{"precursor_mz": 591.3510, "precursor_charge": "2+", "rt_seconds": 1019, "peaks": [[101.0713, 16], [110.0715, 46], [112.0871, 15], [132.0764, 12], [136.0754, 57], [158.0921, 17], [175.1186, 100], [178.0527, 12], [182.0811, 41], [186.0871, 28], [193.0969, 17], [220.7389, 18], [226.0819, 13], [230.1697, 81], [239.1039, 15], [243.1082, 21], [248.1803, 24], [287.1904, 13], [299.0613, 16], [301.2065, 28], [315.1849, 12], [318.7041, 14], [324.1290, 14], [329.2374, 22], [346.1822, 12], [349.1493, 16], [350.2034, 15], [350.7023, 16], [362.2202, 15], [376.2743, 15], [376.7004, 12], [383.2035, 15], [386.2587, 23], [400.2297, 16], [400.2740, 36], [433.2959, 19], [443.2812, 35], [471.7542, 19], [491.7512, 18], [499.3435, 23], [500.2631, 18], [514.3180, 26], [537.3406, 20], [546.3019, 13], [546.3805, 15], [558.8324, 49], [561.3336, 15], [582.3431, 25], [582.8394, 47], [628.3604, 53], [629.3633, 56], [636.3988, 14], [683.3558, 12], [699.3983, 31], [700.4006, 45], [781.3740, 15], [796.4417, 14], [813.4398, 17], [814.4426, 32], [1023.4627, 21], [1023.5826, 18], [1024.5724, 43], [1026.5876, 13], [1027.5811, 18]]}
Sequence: (+229.16)-GVLHSIGNR
How sure: 99%
Molecular formula: C48[13C]4H89N16[15N]O14
Calculated monoisotopic mass: 1180.6879 Da
Share of listed intensity explained: 31%
Bonds covered: 7 of 8
Neutral mass: 1180.687 Da
Interpreted peaks:
175.12 y1+
346.18 y3+
546.30 y5+
683.36 y6+
796.44 y7+
287.19 b1+
386.26 b2+
499.34 b3+
636.40 b4+
318.70 b4++
362.22 b5++
158.09 y1-NH3+
582.34 precursor-H2O++
582.84 precursor-NH3++
110.07 imm. H
112.09 imm. R-NH3
230.17 whole tag

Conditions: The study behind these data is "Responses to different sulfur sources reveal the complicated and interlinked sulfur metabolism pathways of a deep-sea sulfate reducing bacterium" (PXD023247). The sample derives from Oceanidesulfovibrio marinus. The sample: run type: fraction series; strain: CS1; material: cells. Protease: trypsin. Measured on Q Exactive Plus (HCD).